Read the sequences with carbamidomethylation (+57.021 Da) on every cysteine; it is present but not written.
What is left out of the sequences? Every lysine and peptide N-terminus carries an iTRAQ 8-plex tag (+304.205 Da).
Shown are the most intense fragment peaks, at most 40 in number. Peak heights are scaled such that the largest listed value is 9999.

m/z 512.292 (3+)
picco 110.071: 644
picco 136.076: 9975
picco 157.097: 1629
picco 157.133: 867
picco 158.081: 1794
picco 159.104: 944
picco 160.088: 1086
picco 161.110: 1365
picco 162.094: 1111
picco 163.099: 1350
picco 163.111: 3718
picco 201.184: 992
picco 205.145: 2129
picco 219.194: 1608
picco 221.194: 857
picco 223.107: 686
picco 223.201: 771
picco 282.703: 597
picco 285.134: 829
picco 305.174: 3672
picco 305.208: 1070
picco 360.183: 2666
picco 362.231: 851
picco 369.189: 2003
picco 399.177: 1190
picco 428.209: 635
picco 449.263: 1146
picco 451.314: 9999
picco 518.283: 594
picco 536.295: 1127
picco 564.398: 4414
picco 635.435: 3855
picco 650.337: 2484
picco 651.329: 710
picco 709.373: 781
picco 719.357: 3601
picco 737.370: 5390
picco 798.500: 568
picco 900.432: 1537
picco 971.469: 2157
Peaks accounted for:
m/z 136.08: Y immonium
m/z 282.70: y2++
m/z 305.21: tag ion
m/z 362.23: b1
m/z 449.26: b2
m/z 451.31: y1
m/z 518.28: b3-H2O
m/z 536.30: b3
m/z 564.40: y2
m/z 635.44: y3
m/z 650.34: b4
m/z 709.37: a5
m/z 719.36: b5-H2O
m/z 737.37: b5
m/z 798.50: y4
m/z 900.43: b6
m/z 971.47: b7
Putative peptide: GSSNSYAIK
P(correct): 99%
Mods: only the fixed ones; Elemental formula: C53[13C]14H111N17[15N]2O21; Theoretical neutral mass: 1533.8612 Da; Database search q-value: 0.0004; Protein: Small ribosomal subunit protein uS7 domain-containing protein (PHATRDRAFT_29097, B7G544); Species: Phaeodactylum tricornutum; Stretches of unproven order: none

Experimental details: Sample species: Phaeodactylum tricornutum. Sample details: material: cells. The sample was digested using trypsin. Mass spectrometer used: LTQ Orbitrap Velos.